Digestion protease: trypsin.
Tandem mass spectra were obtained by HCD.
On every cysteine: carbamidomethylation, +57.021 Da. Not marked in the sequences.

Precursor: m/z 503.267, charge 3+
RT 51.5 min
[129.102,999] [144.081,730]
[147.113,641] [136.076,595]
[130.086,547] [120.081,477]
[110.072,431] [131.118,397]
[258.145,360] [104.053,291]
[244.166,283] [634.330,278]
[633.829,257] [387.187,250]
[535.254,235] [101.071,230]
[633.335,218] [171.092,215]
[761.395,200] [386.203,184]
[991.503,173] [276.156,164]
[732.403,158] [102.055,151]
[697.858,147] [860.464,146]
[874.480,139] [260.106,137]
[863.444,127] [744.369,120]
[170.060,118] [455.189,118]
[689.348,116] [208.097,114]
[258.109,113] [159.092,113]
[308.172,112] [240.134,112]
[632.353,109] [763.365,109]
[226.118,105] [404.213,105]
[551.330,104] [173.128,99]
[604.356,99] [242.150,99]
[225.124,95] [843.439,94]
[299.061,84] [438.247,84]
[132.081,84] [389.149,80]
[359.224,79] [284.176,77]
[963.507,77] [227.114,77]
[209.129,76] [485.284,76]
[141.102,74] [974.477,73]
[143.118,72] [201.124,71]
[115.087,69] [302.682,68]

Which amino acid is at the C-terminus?
The residue is lysine (K).

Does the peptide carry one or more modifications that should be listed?
None.

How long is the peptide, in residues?
12 amino acid residues.

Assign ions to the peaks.
y1 at 147.113; y2 at 276.156; y3 at 404.213; y4 at 535.254; y5 at 634.330; y6 at 763.365; y10^2 at 633.829; y11^2 at 697.858; b2 at 242.150; b4 at 485.284; b5 at 632.353; b7 at 874.480; y1-H2O at 129.102; y1-NH3 at 130.086; y2-H2O at 258.145; y3-H2O at 386.203; y3-NH3 at 387.187; y11-NH3^2 at 689.348; b2-NH3 at 225.124; a5 at 604.356; int MQE at 389.149; immonium Q at 101.071; immonium E at 102.055; immonium M at 104.053; immonium F at 120.081

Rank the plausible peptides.
LQSRFLEVMQEK, highly likely, 90%

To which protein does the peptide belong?
Golgin subfamily A member 2 (Golga2, Q921M4), residues 805 to 816.

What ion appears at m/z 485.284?
The peak at m/z 485.284 comes from b4, that is, the first 4 residues (LQSR), charge 1+.

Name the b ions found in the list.
b2, b4, b5 and b7.

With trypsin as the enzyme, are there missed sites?
Missed cleavages: 1; C-terminal to R4.